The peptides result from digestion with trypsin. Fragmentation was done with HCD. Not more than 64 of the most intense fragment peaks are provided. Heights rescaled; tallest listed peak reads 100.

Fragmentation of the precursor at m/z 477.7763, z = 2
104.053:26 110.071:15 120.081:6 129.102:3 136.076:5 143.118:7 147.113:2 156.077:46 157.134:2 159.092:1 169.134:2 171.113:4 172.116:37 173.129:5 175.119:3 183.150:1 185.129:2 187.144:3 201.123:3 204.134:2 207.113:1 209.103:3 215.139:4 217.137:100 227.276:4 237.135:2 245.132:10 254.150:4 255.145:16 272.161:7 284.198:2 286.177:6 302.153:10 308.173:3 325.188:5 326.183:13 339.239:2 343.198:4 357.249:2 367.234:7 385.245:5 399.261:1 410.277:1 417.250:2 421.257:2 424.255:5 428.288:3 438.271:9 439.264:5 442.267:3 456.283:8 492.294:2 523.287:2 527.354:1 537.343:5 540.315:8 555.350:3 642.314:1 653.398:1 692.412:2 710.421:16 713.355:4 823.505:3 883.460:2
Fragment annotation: -
Suggested sequence: no confident match
Precursor neutral mass: 953.538 Da